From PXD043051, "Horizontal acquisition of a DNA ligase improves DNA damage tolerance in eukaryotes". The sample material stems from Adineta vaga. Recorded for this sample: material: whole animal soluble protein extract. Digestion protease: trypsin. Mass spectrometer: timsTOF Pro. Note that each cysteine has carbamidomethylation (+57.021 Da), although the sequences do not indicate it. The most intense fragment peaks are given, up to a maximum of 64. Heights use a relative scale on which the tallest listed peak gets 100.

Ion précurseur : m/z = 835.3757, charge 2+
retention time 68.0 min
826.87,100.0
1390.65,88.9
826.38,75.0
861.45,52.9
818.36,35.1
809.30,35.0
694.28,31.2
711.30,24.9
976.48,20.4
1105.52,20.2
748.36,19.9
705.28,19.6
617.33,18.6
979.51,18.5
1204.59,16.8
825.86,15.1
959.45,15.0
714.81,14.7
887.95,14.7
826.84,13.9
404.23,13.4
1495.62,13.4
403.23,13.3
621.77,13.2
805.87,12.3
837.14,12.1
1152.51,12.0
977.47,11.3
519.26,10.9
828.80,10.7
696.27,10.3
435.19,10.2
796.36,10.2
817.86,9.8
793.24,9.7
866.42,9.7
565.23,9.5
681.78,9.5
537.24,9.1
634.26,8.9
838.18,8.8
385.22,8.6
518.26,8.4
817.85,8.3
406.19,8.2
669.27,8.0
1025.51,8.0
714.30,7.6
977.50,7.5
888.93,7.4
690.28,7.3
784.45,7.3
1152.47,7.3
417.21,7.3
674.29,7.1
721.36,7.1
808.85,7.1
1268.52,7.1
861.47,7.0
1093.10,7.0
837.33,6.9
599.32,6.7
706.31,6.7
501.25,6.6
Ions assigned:
385.22: y3-H2O
403.23: y3
518.26: y4
565.23: b5
599.32: y5-H2O
617.33: y5
694.28: b6
714.81: y12++
748.36: y6
809.30: b7
826.38: p-H2O++
826.87: p-NH3++
861.45: y7
959.45: y8-NH3
976.48: y8
1105.52: y9
1152.51: b10
1204.59: y10
1495.62: b13
Candidate: LQGEVEDLMVDVER + a calcium ion in place of two protons (+37.947 Da) (site open) (90%)
Neutral mass: 1668.737 Da